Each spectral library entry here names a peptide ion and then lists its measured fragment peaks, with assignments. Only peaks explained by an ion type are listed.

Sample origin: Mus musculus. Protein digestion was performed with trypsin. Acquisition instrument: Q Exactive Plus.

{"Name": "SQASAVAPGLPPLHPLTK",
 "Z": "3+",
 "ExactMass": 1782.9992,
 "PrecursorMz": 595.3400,
 "mz_array": [129.1020,130.0858,147.1124,155.0812,169.0970,171.1125,199.0703,212.1024,216.0976,226.1198,230.1133,235.1192,248.1578,268.1652,270.1089,287.1345,329.1827,403.2493,427.1953,445.2574,451.7752,458.2966,544.2766,585.3517,805.4889,902.5421,1169.7043],
 "intensity_array": [237,74,210,340,46,58,74,150,417,50,62,67,52,162,42,177,65,77,61,159,419,209,45,66,277,999,184],
 "ion": ["y1-H2O","y1-NH3","y1","int(PG)","int(AP)","int(AV)","b2-NH3","int(ASA-H2O)","b2","int(APG)","int(ASA)","int(HP)","y2","int(VAP)","b3-NH3","b3","int(ASAV)","y7++","b5-H2O","int(PPLH)","y8++","y4","b6","y11++","y7","y8","y11"]}
Probability correct: 99%